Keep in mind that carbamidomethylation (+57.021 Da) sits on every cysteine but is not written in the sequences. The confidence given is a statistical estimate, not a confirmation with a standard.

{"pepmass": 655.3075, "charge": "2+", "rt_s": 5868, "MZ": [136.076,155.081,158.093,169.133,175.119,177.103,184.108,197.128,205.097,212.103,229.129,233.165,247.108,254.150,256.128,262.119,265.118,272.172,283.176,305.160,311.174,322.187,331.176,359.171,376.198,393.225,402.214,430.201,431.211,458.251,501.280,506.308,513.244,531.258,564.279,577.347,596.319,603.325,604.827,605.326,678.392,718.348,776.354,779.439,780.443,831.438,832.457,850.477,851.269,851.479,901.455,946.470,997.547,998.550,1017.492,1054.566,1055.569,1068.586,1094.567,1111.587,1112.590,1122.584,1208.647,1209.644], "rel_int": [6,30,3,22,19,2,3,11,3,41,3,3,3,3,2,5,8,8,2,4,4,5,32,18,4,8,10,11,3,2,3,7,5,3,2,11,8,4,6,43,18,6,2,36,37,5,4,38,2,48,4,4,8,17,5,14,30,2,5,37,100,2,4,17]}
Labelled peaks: 175.119 y1+ +R, 603.325 y4+ +EIW, 718.348 y5+ +D, 831.438 y6+ +L, 946.470 y7+ +D, 1017.492 y8+ +A, 158.093 y1-NH3+, 265.118 a2+, 136.076 Imm-Y
Call: EYADLDEIWR
Match confidence: high
Other contenders: none close
PTMs: none | Chemical formula: C59H84N14O20 | Calculated mass: 1308.5986 Da | Bond coverage: 6 of 9 | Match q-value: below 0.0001 | From protein: Chaperone protein ClpB (clpB, Q1LLY8) | Protein's organism: Cupriavidus metallidurans | Observed mass: 1308.600 Da | Residues the ladder does not order: E1-Y2, E7-W9
Looks chimeric with: VPGGFATTALAFR/2 at m/z 654.36, with 197.128 b2+, 254.150 b3+, 311.174 b4+, 322.187 y2+, 393.225 y3+, 506.308 y4+, 577.347 y5+, 678.392 y6+, 779.439 y7+, 850.477 y8+, 997.547 y9+, 1054.566 y10+, 1111.587 y11+, 1208.647 y12+

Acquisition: The sample material stems from Cupriavidus metallidurans CH34. The sample: medium: Tris-buffered mineral salt medium with sodium gluconate. The proteins were cleaved with trypsin. Instrument and fragmentation method: Orbitrap Exploris 480, HCD.